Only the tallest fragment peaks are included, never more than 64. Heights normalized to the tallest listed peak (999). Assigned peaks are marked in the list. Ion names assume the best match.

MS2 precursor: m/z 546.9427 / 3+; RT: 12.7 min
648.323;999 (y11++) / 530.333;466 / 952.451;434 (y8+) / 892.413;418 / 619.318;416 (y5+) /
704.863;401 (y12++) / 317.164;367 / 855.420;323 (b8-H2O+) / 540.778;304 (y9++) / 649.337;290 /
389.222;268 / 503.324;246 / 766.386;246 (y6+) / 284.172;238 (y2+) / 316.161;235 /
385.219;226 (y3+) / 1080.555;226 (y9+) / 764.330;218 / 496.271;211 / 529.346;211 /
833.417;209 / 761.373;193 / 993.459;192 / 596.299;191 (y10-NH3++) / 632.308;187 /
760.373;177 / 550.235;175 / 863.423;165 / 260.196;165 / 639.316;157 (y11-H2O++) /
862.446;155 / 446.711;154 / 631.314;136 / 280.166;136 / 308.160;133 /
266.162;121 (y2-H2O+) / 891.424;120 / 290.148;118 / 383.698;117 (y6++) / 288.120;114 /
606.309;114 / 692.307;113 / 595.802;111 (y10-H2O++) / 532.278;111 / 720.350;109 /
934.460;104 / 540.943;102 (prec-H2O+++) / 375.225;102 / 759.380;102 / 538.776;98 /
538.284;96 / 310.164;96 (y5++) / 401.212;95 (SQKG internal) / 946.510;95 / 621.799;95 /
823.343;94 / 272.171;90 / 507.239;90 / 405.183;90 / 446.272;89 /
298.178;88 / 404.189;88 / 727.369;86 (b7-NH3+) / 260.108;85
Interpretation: ETISQKGEFAYTHK - 0.99
Mods: none; Calculated mass: 1637.8049 Da; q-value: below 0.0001; Protein match: Elongation factor G 1 (fusA1, Q1D9P5); Protein positions: 484-497; Protein's organism: Myxococcus xanthus; Measured neutral mass: 1637.806 Da; Order not fixed by the main ion series: E1-T2, S4-Q5, G7-E8, A10-Y11, H13-K14

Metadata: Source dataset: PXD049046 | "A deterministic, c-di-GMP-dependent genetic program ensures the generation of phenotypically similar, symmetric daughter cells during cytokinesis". The sample material stems from Myxococcus xanthus. Conditions of this sample: material: cells; treatment: biotin 100 µM and cephalexin 35 µg/ml; time: 4 h; medium: 1% CTT liquid medium; extract: streptavidin enrichment of biotinylated proteins, on-bead tryptic digest. Protein cleavage by trypsin. Setup: Orbitrap Exploris 480, HCD.